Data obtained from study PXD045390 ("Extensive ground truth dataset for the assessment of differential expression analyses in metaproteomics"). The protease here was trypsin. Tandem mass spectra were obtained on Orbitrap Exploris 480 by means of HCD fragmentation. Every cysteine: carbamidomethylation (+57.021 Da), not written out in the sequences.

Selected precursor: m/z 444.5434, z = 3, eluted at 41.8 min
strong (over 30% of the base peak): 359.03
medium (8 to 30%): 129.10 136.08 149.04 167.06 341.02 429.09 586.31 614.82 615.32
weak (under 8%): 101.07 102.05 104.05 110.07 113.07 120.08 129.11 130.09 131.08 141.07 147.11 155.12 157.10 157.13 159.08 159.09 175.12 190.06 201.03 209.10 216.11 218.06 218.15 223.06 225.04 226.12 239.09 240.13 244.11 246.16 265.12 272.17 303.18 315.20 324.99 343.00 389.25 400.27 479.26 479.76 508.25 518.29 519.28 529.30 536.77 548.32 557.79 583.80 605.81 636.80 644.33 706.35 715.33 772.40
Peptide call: GCVGWQDEPRK (high, 90%)
Modifications: only the fixed ones
Elemental formula: C56H86N18O18S
Theoretical neutral mass: 1330.6088 Da
Error: -0.3 ppm
Intensity explained: 17%
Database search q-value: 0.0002
Measured neutral mass: 1330.608 Da
Annotated peaks: 147.11 is y1; 400.27 is y3; 529.30 is y4; 644.33 is y5; 772.40 is y6; 508.25 is y8^2; 557.79 is y9^2; 218.06 is b2; 129.10 is y1-H2O; 130.09 is y1-NH3; 190.06 is a2; 101.07 is imm. Q; 102.05 is imm. E; 129.11 is imm. R; 159.09 is imm. W